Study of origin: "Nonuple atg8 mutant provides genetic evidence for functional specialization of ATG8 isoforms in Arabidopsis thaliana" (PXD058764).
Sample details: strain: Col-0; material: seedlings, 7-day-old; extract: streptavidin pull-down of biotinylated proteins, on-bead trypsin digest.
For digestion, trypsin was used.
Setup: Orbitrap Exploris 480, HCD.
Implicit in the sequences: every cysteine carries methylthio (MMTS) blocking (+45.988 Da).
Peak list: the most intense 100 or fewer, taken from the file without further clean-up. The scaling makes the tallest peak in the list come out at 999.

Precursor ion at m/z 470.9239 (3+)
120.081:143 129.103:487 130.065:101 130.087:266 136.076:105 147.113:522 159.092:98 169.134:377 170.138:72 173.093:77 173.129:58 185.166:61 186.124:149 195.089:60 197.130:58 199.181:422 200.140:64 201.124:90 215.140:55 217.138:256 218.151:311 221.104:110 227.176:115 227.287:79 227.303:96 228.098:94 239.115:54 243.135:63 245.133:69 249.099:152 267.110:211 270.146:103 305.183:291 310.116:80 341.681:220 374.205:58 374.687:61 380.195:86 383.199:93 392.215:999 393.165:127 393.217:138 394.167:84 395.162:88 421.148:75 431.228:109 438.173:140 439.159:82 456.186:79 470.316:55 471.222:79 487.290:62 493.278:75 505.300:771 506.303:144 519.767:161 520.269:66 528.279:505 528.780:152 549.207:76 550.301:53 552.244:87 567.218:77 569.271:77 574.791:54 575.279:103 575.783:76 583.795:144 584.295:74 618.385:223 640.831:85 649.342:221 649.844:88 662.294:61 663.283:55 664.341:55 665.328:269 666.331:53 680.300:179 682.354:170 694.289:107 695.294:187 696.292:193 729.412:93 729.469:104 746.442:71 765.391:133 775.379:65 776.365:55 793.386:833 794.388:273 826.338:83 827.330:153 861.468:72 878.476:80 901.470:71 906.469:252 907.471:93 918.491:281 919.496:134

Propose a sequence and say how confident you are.
LLEHGDQLLSSAK
ID confidence: confident

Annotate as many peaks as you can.
y4 392.215; b7 793.386; y5 505.300; y1 147.113; y10^2 528.279; y1-18 129.103; a2 199.181; y2 218.151; y3 305.183; y9 918.491; b7+i 794.388; b6 665.328; y1-17 130.087; b8 906.469; y6 618.385; y12^2 649.342; int(EH) 267.110; y10-17^2 519.767; y10^2+i 528.780; int(EH-18) 249.099; y11-18^2 583.795; y5+i 506.303; int(HGDQ) 438.173; y4+i 393.217; y9+i 919.496; a7 765.391; b2 227.176; y7-17 729.412; b8+i 907.471; y2-17 201.124; y12^2+i 649.844; int(LEH) 380.195; y12-17^2 640.831; int(EHGD) 439.159; a8 878.476; int(HGD) 310.116; b4 493.278; y11-18^2+i 584.295; y8 861.468; y9-17 901.470; y7 746.442; y10-17^2+i 520.269; b7-18 775.379; y2-18 200.140; int(LE) 243.135; y5-18 487.290; int(HG) 195.089; y4-18 374.205; b7-17 776.365; int(LE-28) 215.140; int(EH-28) 239.115; b6+i 666.331; b5 550.301

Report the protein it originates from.
Beta-amylase 3, chloroplastic (BAM3, O23553), residues 346 to 358; it is shared, with other genes numbering 1.